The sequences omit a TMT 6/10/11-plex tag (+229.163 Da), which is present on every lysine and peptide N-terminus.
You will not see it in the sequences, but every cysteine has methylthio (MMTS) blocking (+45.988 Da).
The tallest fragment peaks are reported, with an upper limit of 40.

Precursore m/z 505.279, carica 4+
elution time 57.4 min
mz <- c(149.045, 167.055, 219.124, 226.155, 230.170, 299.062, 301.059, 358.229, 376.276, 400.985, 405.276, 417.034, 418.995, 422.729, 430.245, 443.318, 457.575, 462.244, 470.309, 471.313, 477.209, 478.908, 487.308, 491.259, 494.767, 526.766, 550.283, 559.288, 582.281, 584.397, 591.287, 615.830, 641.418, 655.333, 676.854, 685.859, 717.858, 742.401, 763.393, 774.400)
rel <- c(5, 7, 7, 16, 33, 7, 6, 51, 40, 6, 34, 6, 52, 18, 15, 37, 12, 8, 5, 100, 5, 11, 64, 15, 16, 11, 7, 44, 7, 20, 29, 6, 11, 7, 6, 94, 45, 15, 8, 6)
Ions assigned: 376.28 y1 | 462.24 y5^2 | 526.77 y6^2 | 591.29 y7^2 | 717.86 y10^2 | 478.91 y10^3 | 774.40 y11^2 | 358.23 b2 | 471.31 b3 | 584.40 b4 | 641.42 b5 | 487.31 y2-H2O | 430.25 y5-CH4SO^2 | 494.77 y6-CH4SO^2 | 559.29 y7-CH4SO^2 | 582.28 y7-H2O^2 | 685.86 y10-CH4SO^2 | 742.40 y11-CH4SO^2 | 443.32 a3 | 230.17 whole tag
Suggested sequence: AGLLGT(-h2o)LEEM(ox)RDEK
Posterior probability: 0.70
Not ruled out: AGLLGTLE(-h2o)EM(ox)RDEK (prob. 0.10); AGLLGTLEEM(ox)RDE(-h2o)K (prob. 0.05)
Too few site-determining ions to place the modification firmly.
Protein: Myosin-4 (Myh4, Q5SX39)
Location: 771-784
Taxon: Mus musculus

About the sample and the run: organism=Mus musculus. Recorded for this sample: strain: C57BL/6J; material: quadriceps muscle; extract: TiO2 phosphopeptide enrichment (acetyl-lysine flow-through); sex: female; mixed groups: young, aged, aged + Corylin, pooled reference. Peptides were generated by digestion with trypsin. The peptides were measured on Orbitrap Fusion Lumos.